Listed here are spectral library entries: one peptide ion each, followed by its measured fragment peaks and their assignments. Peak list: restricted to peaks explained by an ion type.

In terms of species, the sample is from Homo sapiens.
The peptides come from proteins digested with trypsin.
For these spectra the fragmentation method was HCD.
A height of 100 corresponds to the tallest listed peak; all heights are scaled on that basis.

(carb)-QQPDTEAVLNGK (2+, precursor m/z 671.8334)
101.07 30 immonium Q
129.10 5 y1-18
144.08 23 a1
147.11 6 y1
172.07 96 b1
204.13 13 y2
213.09 6 PD internal
283.10 24 b2-17
300.13 25 b2
301.15 7 y3-17
314.13 4 PDT internal
318.18 16 y3
431.26 25 y4
513.27 6 y10-18^2
514.21 5 PDTEA internal
522.27 29 y10^2
530.33 11 y5
577.30 35 y11-18^2
601.37 19 y6
613.28 7 PDTEAV internal
730.41 8 y7
831.46 10 y8
946.48 9 y9
1026.51 6 y10-17
1043.54 100 y10
1154.57 8 y11-17
1171.60 4 y11
Est. probability: 0.99

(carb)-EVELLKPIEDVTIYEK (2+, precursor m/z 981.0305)
129.10 28 y1-18
130.09 8 y1-17
136.08 10 immonium Y
145.06 3 a1
147.11 11 y1
173.06 30 b1
183.15 5 PI-28 internal
211.15 3 PI internal
215.14 4 TI internal
229.12 17 VE internal
242.19 8 LK internal
243.13 6 EL internal
244.13 3 a2
258.15 10 y2-18
272.12 36 b2
276.16 8 y2
293.11 5 YE internal
340.15 3 IED-18 internal
340.19 8 PIE internal
342.20 10 VEL internal
358.16 5 IED internal
373.17 7 a3
383.16 4 b3-18
401.17 100 b3
439.22 19 y3
455.22 14 PIED internal
514.25 28 b4
552.30 8 y4
554.28 11 PIEDV internal
627.34 6 b5
653.35 10 y5
655.33 12 PIEDVT internal
667.87 4 y11^2
705.38 4 b12^2
752.42 4 y6
867.45 4 y7
996.49 3 y8
1188.62 3 y10-18
1206.63 39 y10
1209.64 7 b10
1316.71 3 y11-18
1334.72 10 y11
1391.75 3 b12-18
1447.82 3 y12
1560.90 3 y13
Est. probability: 0.99